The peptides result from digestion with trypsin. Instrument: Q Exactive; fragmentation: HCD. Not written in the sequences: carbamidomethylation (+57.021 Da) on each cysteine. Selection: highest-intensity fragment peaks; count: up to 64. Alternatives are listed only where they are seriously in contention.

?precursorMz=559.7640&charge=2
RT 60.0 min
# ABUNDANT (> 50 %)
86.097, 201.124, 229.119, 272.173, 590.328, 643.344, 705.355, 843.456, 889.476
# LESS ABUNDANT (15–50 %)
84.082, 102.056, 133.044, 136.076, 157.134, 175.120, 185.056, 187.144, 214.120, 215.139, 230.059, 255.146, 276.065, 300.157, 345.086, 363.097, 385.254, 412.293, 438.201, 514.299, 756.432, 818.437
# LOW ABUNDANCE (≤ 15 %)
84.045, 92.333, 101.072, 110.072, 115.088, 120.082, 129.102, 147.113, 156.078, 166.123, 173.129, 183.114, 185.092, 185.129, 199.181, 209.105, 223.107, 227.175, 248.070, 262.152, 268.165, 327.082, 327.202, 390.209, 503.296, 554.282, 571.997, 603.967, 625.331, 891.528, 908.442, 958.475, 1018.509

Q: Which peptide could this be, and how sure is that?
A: CDSIEEIPR (0.99)

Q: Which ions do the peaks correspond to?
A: 84.045 [imm(E-H2O)] | 86.097 [imm(L/I)] | 102.056 [imm(E)] | 133.044 [a1] | 175.120 [y1] | 248.070 [a2] | 255.146 [y2-NH3] | 272.173 [y2] | 276.065 [b2] | 345.086 [b3-H2O] | 363.097 [b3] | 385.254 [y3] | 514.299 [y4] | 625.331 [y5-H2O] | 643.344 [y5] | 756.432 [y6] | 843.456 [y7] | 958.475 [y8]
Likely also present: VEALDSLQSR, charge 2, m/z 559.30; its peaks: 229.119 [b2] | 262.152 [y2] | 300.157 [b3] | 390.209 [y3] | 503.296 [y4] | 590.328 [y5] | 705.355 [y6] | 818.437 [y7] | 889.476 [y8]